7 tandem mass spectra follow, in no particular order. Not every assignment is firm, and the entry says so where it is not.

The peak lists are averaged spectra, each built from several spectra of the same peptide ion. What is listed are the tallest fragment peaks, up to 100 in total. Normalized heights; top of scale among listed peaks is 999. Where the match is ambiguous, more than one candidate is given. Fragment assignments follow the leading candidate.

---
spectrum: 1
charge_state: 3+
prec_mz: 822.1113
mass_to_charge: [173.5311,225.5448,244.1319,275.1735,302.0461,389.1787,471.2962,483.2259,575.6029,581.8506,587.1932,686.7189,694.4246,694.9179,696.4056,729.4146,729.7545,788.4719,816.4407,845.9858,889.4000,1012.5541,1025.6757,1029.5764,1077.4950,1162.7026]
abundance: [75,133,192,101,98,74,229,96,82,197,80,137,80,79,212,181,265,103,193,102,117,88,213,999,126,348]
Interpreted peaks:
- 244.1319: internal DK
- 275.1735: y(2)
- 389.1787: b(3)-H2O
- 471.2962: y(4)
- 483.2259: internal PQAAD
- 581.8506: y(10)++
- 686.7189: y(19)+++
- 694.4246: y(12)++
- 694.9179: y(12)++ isotope
- 696.4056: y(6)
- 729.4146: y(20)+++
- 729.7545: y(20)+++ isotope
- 788.4719: y(14)++
- 816.4407: p-NH3+++
- 845.9858: y(15)++
- 889.4000: b(8)
- 1029.5764: y(19)++
- 1077.4950: b(10)
- 1162.7026: y(10)
Sequences that fit:
  YDKPQAADSTPKPQLKPQPVQK | good
Protein's organism: Escherichia coli | Residues whose order the peaks leave open: Y1-D2, P4-A7, S9-T10, P11-K12, P13-K16, P17-Q18, P19-V20, Q21-K22

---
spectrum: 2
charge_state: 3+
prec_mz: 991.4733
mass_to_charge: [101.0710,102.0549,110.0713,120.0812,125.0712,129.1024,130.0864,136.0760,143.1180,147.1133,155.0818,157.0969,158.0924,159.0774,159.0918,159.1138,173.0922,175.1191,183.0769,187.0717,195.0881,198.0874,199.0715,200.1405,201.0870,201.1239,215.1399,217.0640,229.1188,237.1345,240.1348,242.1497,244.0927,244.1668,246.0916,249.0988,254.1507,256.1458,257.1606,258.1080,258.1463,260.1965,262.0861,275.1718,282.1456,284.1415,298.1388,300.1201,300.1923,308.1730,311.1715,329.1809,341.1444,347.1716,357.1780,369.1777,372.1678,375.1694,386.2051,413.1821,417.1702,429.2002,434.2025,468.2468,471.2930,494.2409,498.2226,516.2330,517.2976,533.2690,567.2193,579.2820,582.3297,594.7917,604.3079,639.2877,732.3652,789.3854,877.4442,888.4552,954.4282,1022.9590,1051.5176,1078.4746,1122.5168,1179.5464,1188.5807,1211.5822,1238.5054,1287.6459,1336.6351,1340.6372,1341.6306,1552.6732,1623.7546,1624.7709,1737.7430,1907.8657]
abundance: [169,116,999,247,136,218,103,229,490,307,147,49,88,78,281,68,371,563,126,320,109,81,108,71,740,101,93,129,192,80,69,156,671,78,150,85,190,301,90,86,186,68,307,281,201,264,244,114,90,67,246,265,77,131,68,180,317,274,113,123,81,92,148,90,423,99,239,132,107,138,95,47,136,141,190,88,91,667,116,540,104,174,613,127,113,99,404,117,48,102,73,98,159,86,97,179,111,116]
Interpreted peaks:
- 101.0710: Imm-Q
- 102.0549: a(1)
- 110.0713: Imm-H
- 129.1024: internal VG-CO
- 136.0760: Imm-Y
- 157.0969: internal VG
- 158.0924: y(1)-NH3
- 159.0774: internal AD-CO
- 173.0922: a(2)
- 175.1191: y(1)
- 183.0769: b(2)-H2O
- 187.0717: internal AD
- 195.0881: internal HG
- 201.0870: b(2)
- 201.1239: internal VE-CO
- 229.1188: internal VE
- 237.1345: internal VH
- 240.1348: internal AVS-H2O
- 242.1497: internal GLA
- 258.1463: internal AVS
- 282.1456: b(3)-H2O
- 300.1923: internal SVL
- 308.1730: internal HGL
- 347.1716: y(3)
- 357.1780: internal GLAD
- 386.2051: internal QAVS
- 417.1702: y(4)-NH3
- 429.2002: b(4)
- 434.2025: y(4)
- 498.2226: b(5)-H2O
- 516.2330: b(5)
- 533.2690: y(5)
- 594.7917: y(11)++
- 604.3079: y(6)
- 732.3652: y(7)
- 789.3854: y(8)
- 888.4552: y(9)
- 1051.5176: y(10)
- 1188.5807: y(11)
- 1211.5822: b(22)-H2O++
- 1287.6459: y(12)
Sequences that fit:
  EAVESVLAQHGLADC[+162.0528]VHYVGQAVSGDR | firm
Protein's organism: Escherichia coli | Residues whose order the peaks leave open: E1-A2, V3-E4, V6-C15, G25-D26

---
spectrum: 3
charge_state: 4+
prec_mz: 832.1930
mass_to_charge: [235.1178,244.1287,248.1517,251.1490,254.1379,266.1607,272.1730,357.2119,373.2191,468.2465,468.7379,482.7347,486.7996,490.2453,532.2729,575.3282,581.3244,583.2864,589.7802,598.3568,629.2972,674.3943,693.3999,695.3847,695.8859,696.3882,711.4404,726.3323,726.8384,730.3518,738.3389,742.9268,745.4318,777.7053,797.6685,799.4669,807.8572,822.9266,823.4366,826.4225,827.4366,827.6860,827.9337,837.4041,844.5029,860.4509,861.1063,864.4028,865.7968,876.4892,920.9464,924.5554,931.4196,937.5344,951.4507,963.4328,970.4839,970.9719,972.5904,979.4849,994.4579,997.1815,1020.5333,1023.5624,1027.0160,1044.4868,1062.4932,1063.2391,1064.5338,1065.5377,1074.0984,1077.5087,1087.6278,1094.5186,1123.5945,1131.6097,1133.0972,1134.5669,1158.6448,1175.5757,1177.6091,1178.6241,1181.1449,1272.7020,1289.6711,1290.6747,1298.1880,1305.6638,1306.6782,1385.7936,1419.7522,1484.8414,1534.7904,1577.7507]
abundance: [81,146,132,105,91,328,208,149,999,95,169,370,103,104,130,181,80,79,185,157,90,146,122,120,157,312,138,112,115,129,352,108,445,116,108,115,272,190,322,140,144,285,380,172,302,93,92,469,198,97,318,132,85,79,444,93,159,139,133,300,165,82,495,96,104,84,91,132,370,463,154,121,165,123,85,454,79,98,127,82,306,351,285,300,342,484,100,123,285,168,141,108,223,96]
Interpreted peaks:
- 357.2119: internal KDI
- 373.2191: y(3)
- 738.3389: y(6)
- 822.9266: y(14)-NH3++
- 823.4366: y(14)-NH3++ isotope
- 827.6860: p-H2O++++
- 827.9337: p-NH3++++
- 837.4041: y(7)
- 951.4507: y(8)
- 1064.5338: y(9)
- 1065.5377: y(9) isotope
- 1131.6097: b(21)++
- 1134.5669: y(20)++
- 1177.6091: y(10)
- 1178.6241: y(10) isotope
- 1305.6638: y(11)
- 1419.7522: b(26)++
Sequences that fit:
  WGVGLTFLLATTSVM[+15.9949]AKDIQLLNVSYDPTR | good
Residues whose order the peaks leave open: W1-A10, T11-I19, S25-Y26, P28-R30

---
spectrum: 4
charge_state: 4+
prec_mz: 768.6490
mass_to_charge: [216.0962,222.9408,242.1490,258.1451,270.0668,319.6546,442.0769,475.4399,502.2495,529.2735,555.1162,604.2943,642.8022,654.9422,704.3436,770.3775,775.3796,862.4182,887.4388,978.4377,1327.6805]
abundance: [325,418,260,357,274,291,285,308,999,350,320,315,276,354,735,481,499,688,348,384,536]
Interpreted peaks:
- 216.0962: internal QS
- 258.1451: y(2)-H2O
- 502.2495: y(4)
- 704.3436: y(6)
- 775.3796: y(7)
- 862.4182: y(8)
- 1327.6805: b(13)
Sequences that fit:
  VVTDGIDRLTEGAKVEVVEAQSATTPEEK | tentative

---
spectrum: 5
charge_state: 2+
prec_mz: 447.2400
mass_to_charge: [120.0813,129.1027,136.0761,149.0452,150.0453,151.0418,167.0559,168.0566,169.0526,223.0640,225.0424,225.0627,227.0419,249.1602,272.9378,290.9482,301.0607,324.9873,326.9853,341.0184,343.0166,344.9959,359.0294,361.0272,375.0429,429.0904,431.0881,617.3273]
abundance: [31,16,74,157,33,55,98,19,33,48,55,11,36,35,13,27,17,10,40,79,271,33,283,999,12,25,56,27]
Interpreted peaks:
- 129.1027: y(1)-H2O
- 136.0761: Imm-Y
- 249.1602: a(2)
- 617.3273: y(5)
Sequences that fit:
  YLIENNK | tentative

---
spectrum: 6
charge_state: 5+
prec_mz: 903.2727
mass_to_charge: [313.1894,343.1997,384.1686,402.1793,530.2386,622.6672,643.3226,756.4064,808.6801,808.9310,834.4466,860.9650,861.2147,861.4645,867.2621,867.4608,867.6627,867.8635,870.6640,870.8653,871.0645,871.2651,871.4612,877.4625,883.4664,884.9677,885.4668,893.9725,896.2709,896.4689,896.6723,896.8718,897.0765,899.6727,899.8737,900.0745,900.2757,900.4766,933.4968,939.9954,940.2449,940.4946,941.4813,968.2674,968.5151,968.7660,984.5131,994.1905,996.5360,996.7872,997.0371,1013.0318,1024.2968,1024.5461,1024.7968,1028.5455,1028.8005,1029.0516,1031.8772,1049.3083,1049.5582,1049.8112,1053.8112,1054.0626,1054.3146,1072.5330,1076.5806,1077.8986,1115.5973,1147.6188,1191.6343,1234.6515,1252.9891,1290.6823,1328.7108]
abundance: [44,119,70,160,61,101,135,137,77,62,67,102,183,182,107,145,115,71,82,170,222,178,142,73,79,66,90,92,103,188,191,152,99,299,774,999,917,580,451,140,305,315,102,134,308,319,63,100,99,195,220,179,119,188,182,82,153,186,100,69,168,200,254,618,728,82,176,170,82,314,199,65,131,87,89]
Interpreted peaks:
- 343.1997: internal TQL
- 384.1686: b(3)-H2O
- 402.1793: b(3)
- 530.2386: b(4)
- 622.6672: y(16)+++
- 643.3226: b(5)
- 756.4064: b(6)
- 834.4466: y(14)++
- 870.6640: y(38)^5
- 870.8653: y(38)^5 isotope
- 871.0645: y(38)^5 2nd isotope
- 871.2651: y(38)^5 3rd isotope
- 884.9677: y(15)++
- 885.4668: y(15)++ isotope
- 899.6727: p-H2O^5
- 899.8737: p-NH3^5
- 900.0745: p-NH3^5 isotope
- 900.2757: p-NH3^5 2nd isotope
- 900.4766: p-NH3^5 3rd isotope
- 933.4968: y(16)++
- 941.4813: b(8)
- 994.1905: y(26)+++
- 1031.8772: y(27)+++
- 1072.5330: b(9)
- 1076.5806: y(19)++
- 1147.6188: y(30)+++
- 1252.9891: y(33)+++
- 1290.6823: y(34)+++
Sequences that fit:
  YHTQLLGQMPLHISLREDLDKGTPTVISRPESEFTAIYR | good
Protein's organism: Escherichia coli | Residues whose order the peaks leave open: H2-T3, G7-Q8, P10-H12, S14-D20, K21-T23, V26-R39

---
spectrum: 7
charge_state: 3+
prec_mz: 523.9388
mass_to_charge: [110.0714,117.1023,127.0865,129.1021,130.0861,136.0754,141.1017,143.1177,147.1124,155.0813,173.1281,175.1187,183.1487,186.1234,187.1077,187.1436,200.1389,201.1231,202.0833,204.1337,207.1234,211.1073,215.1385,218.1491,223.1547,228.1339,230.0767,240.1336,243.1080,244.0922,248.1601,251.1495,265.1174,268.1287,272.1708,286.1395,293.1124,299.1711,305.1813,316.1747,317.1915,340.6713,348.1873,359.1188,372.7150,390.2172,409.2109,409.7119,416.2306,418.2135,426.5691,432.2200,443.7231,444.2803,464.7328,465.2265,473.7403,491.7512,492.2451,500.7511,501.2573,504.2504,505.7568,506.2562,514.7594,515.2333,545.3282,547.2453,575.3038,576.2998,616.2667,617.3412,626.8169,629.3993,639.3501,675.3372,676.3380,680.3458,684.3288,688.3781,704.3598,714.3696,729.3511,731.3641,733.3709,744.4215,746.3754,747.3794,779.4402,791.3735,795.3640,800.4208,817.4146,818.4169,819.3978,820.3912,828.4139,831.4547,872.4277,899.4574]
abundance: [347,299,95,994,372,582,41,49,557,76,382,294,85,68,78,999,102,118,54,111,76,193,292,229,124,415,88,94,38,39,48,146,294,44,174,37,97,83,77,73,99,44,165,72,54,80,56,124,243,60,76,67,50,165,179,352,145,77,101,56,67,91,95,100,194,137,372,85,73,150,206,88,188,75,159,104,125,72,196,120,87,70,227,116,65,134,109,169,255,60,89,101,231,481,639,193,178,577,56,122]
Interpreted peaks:
- 110.0714: Imm-H
- 129.1021: y(1)-H2O
- 130.0861: y(1)-NH3
- 136.0754: Imm-Y
- 147.1124: y(1)
- 211.1073: b(3)++
- 243.1080: internal GNA
- 265.1174: a(2)
- 268.1287: internal PST-H2O
- 286.1395: internal PST
- 293.1124: b(2)
- 426.5691: y(12)+++
- 545.3282: y(5)
- 575.3038: y(11)++
- 639.3501: y(12)++
- 779.4402: y(7)
- 791.3735: b(7)
Sequences that fit:
  YEKGNAQPHPSTIK | good
Protein's organism: Escherichia coli | Residues whose order the peaks leave open: Y1-E2, G4-Q7, P8-H9, P10-I13

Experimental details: Derived from Escherichia coli. Fragmentation mode: HCD.